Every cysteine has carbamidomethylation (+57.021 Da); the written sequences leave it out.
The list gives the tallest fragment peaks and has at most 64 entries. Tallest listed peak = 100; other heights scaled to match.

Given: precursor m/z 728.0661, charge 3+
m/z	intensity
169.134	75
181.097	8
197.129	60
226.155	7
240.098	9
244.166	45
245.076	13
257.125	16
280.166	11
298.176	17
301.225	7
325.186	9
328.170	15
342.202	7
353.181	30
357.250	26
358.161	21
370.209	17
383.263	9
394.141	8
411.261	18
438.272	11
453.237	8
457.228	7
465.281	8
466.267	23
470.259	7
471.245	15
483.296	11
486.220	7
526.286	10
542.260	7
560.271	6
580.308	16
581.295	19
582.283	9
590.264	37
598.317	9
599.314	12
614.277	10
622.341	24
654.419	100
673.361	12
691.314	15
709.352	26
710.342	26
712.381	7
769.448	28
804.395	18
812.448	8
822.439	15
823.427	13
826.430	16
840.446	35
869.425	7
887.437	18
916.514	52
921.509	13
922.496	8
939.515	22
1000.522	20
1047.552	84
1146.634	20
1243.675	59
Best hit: QQLIDELVPVMFDPTVLPK - near certain
Mods: none | Chemical formula: C101H164N22O29S | Calculated monoisotopic mass: 2181.1755 Da | Explained intensity: 83% | Bonds covered: 13 of 18 | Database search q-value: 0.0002 | Protein's organism: Segatella baroniae | Precursor neutral mass: 2181.176 Da | Residues the ladder does not order: E6-L7, P14-V16, P18-K19
Labelled peaks:
169.134	75	int VP-CO
181.097	8	unassigned
197.129	60	int VP
226.155	7	y2-H2O
240.098	9	b2-NH3
244.166	45	y2
245.076	13	int DE
257.125	16	b2
280.166	11	int PTV-H2O
298.176	17	int PTV
301.225	7	unassigned
325.186	9	unassigned
328.170	15	int PVM
342.202	7	int LID
353.181	30	b3-NH3
357.250	26	y3
358.161	21	int IDE
370.209	17	b3
383.263	9	unassigned
394.141	8	int MFD
411.261	18	int PTVL
438.272	11	unassigned
453.237	8	unassigned
457.228	7	int DELV
465.281	8	b4-H2O
466.267	23	b4-NH3
470.259	7	int QLID
471.245	15	int LIDE
483.296	11	b4
486.220	7	unassigned
526.286	10	unassigned
542.260	7	unassigned
560.271	6	unassigned
580.308	16	b5-H2O
581.295	19	b5-NH3
582.283	9	unassigned
590.264	37	int PVMFD
598.317	9	b5
599.314	12	unassigned
614.277	10	unassigned
622.341	24	y11^2+
654.419	100	y6
673.361	12	unassigned
691.314	15	unassigned
709.352	26	b6-H2O
710.342	26	b6-NH3
712.381	7	unassigned
769.448	28	y7
804.395	18	unassigned
812.448	8	a7
822.439	15	b7-H2O
823.427	13	b7-NH3
826.430	16	unassigned
840.446	35	b7
869.425	7	unassigned
887.437	18	unassigned
916.514	52	y8
921.509	13	b8-H2O
922.496	8	b8-NH3
939.515	22	b8
1000.522	20	unassigned
1047.552	84	y9
1146.634	20	y10
1243.675	59	y11

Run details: This one is from Segatella baroniae B14. Conditions of this sample: strain: B14; material: cells; medium: M2-B. The digest was prepared with trypsin. Instrument and fragmentation method: Q Exactive HF, HCD.